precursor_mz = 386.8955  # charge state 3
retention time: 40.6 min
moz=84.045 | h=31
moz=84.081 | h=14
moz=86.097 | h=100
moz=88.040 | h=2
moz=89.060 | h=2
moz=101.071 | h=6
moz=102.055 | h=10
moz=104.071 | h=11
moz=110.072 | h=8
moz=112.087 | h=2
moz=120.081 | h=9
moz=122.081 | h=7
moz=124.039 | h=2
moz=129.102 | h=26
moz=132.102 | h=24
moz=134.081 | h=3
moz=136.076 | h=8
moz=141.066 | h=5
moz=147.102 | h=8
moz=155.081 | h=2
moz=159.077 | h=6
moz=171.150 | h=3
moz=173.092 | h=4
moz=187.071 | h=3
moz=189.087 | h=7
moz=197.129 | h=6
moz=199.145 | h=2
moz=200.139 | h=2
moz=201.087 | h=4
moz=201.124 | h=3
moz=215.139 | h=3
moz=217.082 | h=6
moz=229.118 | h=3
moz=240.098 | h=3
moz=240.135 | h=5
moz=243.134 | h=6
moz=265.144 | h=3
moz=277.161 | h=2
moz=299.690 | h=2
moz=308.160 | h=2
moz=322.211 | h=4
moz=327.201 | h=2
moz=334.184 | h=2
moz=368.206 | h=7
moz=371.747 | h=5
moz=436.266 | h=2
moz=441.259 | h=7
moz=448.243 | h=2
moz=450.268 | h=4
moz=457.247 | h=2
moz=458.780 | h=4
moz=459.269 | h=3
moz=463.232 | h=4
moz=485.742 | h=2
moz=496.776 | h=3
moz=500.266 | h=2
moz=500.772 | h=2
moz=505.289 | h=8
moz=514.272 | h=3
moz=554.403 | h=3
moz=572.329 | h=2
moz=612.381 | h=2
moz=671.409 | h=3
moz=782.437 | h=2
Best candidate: SEKKVVVEQL
Match confidence: 98%
Mods: none
Elemental formula: C51H91N13O17
Share of listed intensity explained: 53%
Bond coverage: 5 of 9
Protein: Mannose-6-phosphate isomerase (MPI, P34949)
Species: Homo sapiens
Order not shown by the fragments: S1-E2, K4-V6, V7-E8
Marked peaks:
mz,ion
84.045,immonium E-H2O
84.081,immonium K-NH3
86.097,immonium L/I
101.071,immonium Q
102.055,immonium E
132.102,y(1)
173.092,b(3)²⁺
189.087,a(2)
217.082,b(2)
243.134,y(2)-NH3
327.201,b(6)-H2O²⁺
441.259,b(8)-H2O²⁺
450.268,b(8)²⁺
505.289,b(9)-H2O²⁺
671.409,b(6)

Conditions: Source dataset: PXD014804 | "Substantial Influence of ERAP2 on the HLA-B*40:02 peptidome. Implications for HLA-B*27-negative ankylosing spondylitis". The sample was sourced from Homo sapiens. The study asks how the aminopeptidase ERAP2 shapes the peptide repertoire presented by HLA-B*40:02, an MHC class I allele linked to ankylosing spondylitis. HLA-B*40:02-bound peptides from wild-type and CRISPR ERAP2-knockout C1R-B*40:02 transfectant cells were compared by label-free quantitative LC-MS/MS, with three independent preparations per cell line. Sample details: strain: HMy2.C1R transfected with HLA-B*40:02; material: B lymphoblastoid cells; extract: HLA class I-bound peptides (W6/32 immunoaffinity, acid elution). Take into account that no protease digestion was applied to these peptides. Instrument: Q Exactive (fragmentation by HCD).